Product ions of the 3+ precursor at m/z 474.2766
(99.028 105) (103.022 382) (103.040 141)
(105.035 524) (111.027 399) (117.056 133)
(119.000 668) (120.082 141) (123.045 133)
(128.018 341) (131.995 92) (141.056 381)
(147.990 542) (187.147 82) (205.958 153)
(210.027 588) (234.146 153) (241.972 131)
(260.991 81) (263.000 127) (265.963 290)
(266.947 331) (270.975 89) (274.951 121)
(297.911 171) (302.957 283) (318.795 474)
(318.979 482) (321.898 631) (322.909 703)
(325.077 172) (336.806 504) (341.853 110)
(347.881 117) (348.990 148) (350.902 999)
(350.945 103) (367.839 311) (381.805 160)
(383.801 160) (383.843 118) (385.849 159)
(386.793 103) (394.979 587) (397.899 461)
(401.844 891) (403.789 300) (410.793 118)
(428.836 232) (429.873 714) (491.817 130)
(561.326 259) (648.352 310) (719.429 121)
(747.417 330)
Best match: TIRYNVLEVVSK, fairly high
Calculated monoisotopic mass: 1419.8086 Da | Mass error: -0.4 ppm | Share of listed intensity explained: 7% | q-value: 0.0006 | Observed mass: 1419.808 Da
Interpreted peaks: a2 (187.15); y2 (234.15); y5 (561.33); b5 (648.35); b6 (747.42)

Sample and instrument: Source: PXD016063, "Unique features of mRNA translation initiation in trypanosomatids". The study covers Leishmania tarentolae and Trypanosoma cruzi strain CL Brener. The digesting enzyme was trypsin. Instrument | Q Exactive.